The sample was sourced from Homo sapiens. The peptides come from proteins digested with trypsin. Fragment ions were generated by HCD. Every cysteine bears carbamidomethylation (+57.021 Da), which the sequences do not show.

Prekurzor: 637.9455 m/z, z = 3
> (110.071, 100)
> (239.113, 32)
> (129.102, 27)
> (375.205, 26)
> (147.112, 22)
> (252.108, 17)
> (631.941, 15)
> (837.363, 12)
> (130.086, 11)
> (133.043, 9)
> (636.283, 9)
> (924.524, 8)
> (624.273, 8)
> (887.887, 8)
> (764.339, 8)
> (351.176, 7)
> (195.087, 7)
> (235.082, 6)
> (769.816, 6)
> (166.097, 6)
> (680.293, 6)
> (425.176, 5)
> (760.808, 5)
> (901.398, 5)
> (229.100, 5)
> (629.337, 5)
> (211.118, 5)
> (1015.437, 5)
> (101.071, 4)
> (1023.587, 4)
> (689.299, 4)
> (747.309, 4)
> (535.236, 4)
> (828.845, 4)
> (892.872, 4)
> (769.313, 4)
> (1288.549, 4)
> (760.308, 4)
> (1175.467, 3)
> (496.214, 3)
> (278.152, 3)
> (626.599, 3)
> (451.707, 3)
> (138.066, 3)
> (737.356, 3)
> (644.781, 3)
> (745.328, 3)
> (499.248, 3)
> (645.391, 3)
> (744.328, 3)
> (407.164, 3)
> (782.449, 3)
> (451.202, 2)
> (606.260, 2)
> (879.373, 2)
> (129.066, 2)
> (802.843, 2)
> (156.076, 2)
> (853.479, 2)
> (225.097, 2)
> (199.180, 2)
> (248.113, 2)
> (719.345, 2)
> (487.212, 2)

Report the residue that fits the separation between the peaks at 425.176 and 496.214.
The residue mass of alanine (A) is 71.037, which matches the gap of 71.038.

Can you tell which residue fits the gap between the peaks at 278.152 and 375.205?
Gap: 97.053 | Match: proline (P) | Residue mass: 97.053

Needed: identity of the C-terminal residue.
Lysine [K].

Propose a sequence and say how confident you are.
HTADAQLCNHQTCPMK (confidence 99%)

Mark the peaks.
{"immonium Q": 101.071, "immonium H": 110.071, "y1-H2O": 129.102, "y1-NH3": 130.086, "immonium C(cam)": 133.043, "y1": 147.112, "a2": 211.118, "int. PM": 229.100, "b2": 239.113, "y2": 278.152, "y3": 375.205, "b4-H2O": 407.164, "b4": 425.176, "y7++": 451.202, "b5": 496.214, "y4": 535.236, "b6-H2O": 606.260, "b6": 624.273, "precursor-H2O+++": 631.941, "y5": 636.283, "y10++": 644.781, "b12-H2O++": 680.293, "b12++": 689.299, "b7-H2O": 719.345, "b7": 737.356, "y12++": 744.328, "y6-NH3": 747.309, "b13-H2O++": 760.308, "b13-NH3++": 760.808, "y6": 764.339, "b13++": 769.313, "b13++ 13C": 769.816, "y14-NH3++": 828.845, "y14++": 837.363, "b8-H2O": 879.373, "y15++": 887.887, "y7": 901.398, "y8": 1015.437, "y9": 1175.467, "y10": 1288.549}
Likely also present: NHVAAHGQSLLK, 2+, precursor 637.85. Ions: b2 252.108, b3 351.176, y6 645.391, y7 782.449, y9 924.524, y10 1023.587